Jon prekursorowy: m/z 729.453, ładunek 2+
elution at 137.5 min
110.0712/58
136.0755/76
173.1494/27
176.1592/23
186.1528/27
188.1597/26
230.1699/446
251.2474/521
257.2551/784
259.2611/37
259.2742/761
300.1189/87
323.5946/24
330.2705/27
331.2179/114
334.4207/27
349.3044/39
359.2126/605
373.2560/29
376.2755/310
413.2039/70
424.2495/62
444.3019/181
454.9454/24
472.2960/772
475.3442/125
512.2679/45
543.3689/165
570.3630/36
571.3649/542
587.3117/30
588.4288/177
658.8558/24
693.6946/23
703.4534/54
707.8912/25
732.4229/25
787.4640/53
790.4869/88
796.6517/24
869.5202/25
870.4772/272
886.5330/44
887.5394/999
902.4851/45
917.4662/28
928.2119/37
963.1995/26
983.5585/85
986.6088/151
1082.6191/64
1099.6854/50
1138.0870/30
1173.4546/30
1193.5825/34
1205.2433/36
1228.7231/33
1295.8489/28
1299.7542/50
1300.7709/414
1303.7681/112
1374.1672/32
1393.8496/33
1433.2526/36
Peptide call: [+229.1629]-ELVPSDLVK[+229.1629]
Estimated probability: 99%
Next best: -
Theoretical neutral mass: 1456.8907 Da | Share of listed intensity explained: 58% | Bond coverage: 8 of 8 | Source protein: Myosin VII (MGAL_10B076755, A0A8B6H951) | Residues the ladder does not order: none
Assignments: cleaved tag at 230.1699; internal-PSD at 300.1189; a1 at 331.2179; b1 at 359.2126; y1 at 376.2755; internal-PSDL at 413.2039; a2 at 444.3019; b2 at 472.2960; y2 at 475.3442; internal-PSDLV at 512.2679; a3 at 543.3689; b3 at 571.3649; y3 at 588.4288; y4 at 703.4534; y5 at 790.4869; b6 at 870.4772; y6 at 887.5394; b7 at 983.5585; y7 at 986.6088; b8 at 1082.6191; y8 at 1099.6854

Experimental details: Organism(s): Mytilus galloprovincialis. Experimental condition: run type: fraction series; material: gills; mixed conditions: control, solvent control (acetone) and TDCPP 10 µg/L at 7 and 28 days; extract: high pH reversed-phase peptide fraction; fraction: fraction 4. Proteolysis was carried out with trypsin. The peptides were measured on LTQ Orbitrap Elite.